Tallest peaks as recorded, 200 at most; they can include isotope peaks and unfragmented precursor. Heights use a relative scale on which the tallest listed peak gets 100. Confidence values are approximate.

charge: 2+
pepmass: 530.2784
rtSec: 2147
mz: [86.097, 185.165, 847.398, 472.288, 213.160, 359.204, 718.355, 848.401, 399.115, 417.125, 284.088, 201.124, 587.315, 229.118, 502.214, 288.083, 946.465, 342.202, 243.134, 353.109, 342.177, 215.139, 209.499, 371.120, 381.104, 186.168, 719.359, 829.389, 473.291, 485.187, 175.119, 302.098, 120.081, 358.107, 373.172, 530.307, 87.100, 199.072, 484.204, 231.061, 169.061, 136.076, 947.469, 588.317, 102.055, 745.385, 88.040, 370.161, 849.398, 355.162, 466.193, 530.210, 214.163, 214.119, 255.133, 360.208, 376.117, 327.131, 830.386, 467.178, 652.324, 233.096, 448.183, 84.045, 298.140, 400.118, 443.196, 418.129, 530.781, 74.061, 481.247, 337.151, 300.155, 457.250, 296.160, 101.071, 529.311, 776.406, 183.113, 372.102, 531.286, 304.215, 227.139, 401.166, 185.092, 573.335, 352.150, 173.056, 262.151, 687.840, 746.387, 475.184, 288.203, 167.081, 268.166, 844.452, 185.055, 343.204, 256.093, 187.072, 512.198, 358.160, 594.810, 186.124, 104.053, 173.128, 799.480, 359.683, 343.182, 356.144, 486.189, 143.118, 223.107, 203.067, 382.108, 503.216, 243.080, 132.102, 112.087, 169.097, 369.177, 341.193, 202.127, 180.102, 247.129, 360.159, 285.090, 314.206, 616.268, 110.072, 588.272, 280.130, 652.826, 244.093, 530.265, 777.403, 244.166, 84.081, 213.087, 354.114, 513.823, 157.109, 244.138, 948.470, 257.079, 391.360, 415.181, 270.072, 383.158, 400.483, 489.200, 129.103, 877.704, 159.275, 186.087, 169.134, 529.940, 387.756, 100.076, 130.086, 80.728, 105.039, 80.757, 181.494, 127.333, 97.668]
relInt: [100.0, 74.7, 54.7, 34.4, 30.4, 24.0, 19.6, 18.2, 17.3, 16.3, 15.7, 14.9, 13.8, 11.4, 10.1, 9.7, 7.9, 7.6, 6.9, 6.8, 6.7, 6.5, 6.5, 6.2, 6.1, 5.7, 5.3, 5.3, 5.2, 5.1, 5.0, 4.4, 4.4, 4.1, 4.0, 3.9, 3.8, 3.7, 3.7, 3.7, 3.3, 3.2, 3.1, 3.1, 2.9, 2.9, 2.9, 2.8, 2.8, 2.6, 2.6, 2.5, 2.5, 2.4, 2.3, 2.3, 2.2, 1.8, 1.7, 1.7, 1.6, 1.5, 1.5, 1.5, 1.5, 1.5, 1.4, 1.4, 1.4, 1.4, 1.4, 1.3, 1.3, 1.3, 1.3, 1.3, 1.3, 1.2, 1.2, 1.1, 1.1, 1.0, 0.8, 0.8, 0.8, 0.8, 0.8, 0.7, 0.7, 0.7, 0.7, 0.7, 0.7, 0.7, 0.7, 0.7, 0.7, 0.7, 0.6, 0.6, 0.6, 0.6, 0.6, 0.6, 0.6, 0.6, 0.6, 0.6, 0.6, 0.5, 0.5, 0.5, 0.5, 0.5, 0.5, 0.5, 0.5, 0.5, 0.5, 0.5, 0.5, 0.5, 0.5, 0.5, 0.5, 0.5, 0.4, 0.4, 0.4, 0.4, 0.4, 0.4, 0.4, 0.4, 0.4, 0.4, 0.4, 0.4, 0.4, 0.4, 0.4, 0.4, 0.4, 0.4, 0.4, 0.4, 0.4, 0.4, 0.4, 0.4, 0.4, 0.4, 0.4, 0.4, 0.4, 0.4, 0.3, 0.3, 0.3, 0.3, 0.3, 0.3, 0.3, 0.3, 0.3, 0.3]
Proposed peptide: IVEMDIPSR
Conf.: confident, 99%
PTMs: none; Formula: C45H78N12O15S; Calculated monoisotopic mass: 1058.5430 Da; Precursor error: -0.7 ppm; Explained intensity: 68%; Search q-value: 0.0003; Protein's organism: Synechocystis sp.; Measured neutral mass: 1058.542 Da
Assignments: 84.05 immonium E-H2O | 86.10 immonium L/I | 87.10 immonium L/I M+1 | 88.04 immonium D | 102.06 immonium E | 104.05 immonium M | 112.09 immonium R-NH3 | 157.11 y1-H2O+ | 167.08 internal-PS-H2O | 175.12 y1+ | 185.09 internal-PS | 185.17 a2+ | 186.17 a2+ M+1 | 201.12 internal-VE-CO | 202.13 internal-VE-CO M+1 | 213.16 b2+ | 214.16 b2+ M+1 | 229.12 internal-VE | 244.14 y2-H2O+ | 262.15 y2+ | 314.21 a3+ | 341.19 y3-H2O+ | 342.18 y3-NH3+ | 342.20 b3+ | 343.18 y3-NH3+ M+1 | 343.20 b3+ M+1 | 358.11 internal-EMD-H2O | 359.20 y3+ | 359.68 y6++ | 360.16 internal-VEM | 360.21 y3+ M+1 | 376.12 internal-EMD | 472.29 y4+ | 473.29 y4+ M+1 | 475.18 internal-VEMD | 489.20 internal-EMDI | 587.32 y5+ | 588.27 b5+ | 588.32 y5+ M+1 | 718.36 y6+ | 719.36 y6+ M+1 | 829.39 y7-H2O+ | 830.39 y7-H2O+ M+1 | 847.40 y7+ | 848.40 y7+ M+1 | 849.40 y7+ M+2 | 946.47 y8+ | 947.47 y8+ M+1 | 948.47 y8+ M+2

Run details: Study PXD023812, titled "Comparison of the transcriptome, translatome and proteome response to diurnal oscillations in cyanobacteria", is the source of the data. Taxonomy: Synechocystis sp. PCC 6803 substr. GT-I. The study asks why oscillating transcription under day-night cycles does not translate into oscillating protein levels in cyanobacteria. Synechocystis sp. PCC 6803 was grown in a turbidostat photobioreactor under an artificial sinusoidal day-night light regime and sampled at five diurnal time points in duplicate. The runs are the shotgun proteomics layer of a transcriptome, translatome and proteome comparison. Digestion of the proteins employed trypsin. Acquired on Q Exactive HF with HCD.